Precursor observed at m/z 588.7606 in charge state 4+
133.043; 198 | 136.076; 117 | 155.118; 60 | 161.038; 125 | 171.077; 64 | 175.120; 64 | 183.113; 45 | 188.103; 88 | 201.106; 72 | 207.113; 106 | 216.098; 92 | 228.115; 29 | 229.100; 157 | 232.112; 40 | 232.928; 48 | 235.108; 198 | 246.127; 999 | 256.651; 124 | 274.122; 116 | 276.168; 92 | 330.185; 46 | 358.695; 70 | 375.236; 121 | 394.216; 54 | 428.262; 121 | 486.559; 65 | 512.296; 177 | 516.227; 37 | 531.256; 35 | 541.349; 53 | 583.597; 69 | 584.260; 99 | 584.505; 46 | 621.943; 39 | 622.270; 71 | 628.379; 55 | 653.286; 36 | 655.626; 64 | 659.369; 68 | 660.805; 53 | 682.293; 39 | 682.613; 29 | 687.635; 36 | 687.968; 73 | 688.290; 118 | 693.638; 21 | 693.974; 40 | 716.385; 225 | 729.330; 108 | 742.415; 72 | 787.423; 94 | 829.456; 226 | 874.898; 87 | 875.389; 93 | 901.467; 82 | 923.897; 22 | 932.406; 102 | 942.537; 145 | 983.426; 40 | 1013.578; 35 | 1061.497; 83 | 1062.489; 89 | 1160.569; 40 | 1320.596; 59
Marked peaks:
mz,ion
175.120,y_1
276.168,y_2
375.236,y_3
512.296,y_4
256.651,y_4++
659.369,y_5
330.185,y_5++
716.385,y_6
358.695,y_6++
787.423,y_7
394.216,y_7++
901.467,y_8
1061.497,y_9
531.256,y_9++
1160.569,y_10
1320.596,y_11
660.805,y_11++
729.330,y_12++
486.559,y_12+++
874.898,y_15++
583.597,y_15+++
932.406,y_16++
621.943,y_16+++
655.626,y_17+++
693.638,y_18+++
274.122,b_2
923.897,y_16-NH3++
133.043,a_1
246.127,a_2
584.260,prec-H2O++++
584.505,prec-NH3++++
188.103,internal NT-CO
207.113,internal SF-CO
216.098,internal NT
235.108,internal SF
693.974,y_18+++ M+1
Peptide call: C(+57.02)INTDGSFHC(+57.02)VC(+57.02)NAGFHVTR
Chance of being right: 99%
Next best: none found
Modifications: carbamidomethylation on C1, carbamidomethylation on C10 and carbamidomethylation on C12
Elemental formula: C97H146N32O31S3
Share of listed intensity explained: 66%
Bond coverage: 16 of 19
Order taken from the database: C1-I2, G6-F8

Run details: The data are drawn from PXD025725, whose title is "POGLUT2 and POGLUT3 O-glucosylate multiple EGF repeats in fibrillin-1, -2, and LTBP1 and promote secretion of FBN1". Sample organism: Homo sapiens. Purified proteins reduced (TCEP/urea), alkylated with iodoacetamide, trypsin digested, ZipTip C18 desalted; nano-LC on EasySpray PepMap C18, 30 min gradient, Q Exactive positive mode, top-10 HCD DDA. Sample details: strain: HEK293T; material: recombinant protein purified from conditioned medium; genotype: POGLUT2 and POGLUT3 double knockout; protein: FBN1 N-terminal fragment. Cleaved with trypsin. Instrument: Q Exactive (fragmentation by HCD).